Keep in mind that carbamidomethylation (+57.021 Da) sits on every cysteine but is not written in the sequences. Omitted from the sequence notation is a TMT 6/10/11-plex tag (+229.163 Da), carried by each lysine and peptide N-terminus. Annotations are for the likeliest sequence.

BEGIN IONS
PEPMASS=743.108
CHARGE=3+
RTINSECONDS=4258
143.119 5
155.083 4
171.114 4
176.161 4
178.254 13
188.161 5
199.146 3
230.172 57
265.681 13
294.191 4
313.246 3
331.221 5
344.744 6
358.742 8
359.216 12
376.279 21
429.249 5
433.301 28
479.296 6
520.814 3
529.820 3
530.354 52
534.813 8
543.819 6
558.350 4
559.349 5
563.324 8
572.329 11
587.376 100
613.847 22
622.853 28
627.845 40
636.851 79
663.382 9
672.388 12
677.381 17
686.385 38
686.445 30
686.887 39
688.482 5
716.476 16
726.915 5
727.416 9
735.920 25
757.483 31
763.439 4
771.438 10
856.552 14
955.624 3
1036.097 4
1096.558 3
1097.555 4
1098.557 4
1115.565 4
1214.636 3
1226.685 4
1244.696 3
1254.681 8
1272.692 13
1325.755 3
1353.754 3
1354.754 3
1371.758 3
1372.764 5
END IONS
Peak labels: 376.279 -> y1, 433.301 -> y2, 530.354 -> y3, 265.681 -> y3++, 587.376 -> y4, 294.191 -> y4++, 686.445 -> y5, 757.483 -> y6, 856.552 -> y7, 955.624 -> y8, 359.216 -> b1, 716.476 -> b2, 358.742 -> b2++, 479.296 -> b4++, 543.819 -> b5++, 572.329 -> b6++, 1272.692 -> b7, 636.851 -> b7++, 1371.758 -> b8, 686.385 -> b8++, 735.920 -> b9++, 771.438 -> b10++, 534.813 -> b5-H2O++, 563.324 -> b6-H2O++, 1254.681 -> b7-H2O, 627.845 -> b7-H2O++, 1353.754 -> b8-H2O, 677.381 -> b8-H2O++, 726.915 -> b9-H2O++, 331.221 -> a1, 688.482 -> a2, 1244.696 -> a7, 143.119 -> VA-CO internal, 155.083 -> GP internal, 171.114 -> VA internal, 199.146 -> VV internal, 230.172 -> whole tag, 686.887 -> b8++ M+1, 727.416 -> b9-H2O++ M+1, 1354.754 -> b8-H2O M+1, 1372.764 -> b8 M+1
Potential peptides:
#1 EKP[Oxidation]QEGEVVAVGPGK (confidence 0.75)
Precursor neutral mass: 2226.302 Da

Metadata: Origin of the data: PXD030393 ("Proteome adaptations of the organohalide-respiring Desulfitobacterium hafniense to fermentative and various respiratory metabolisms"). The sample comes from Desulfitobacterium hafniense DCB-2. Sample conditions: strain: DCB-2; material: cells; extract: OFF-Gel peptide fraction; fraction: 02. Enzyme used for proteolysis: trypsin. MS instrument: Orbitrap Fusion Lumos | fragmentation: HCD.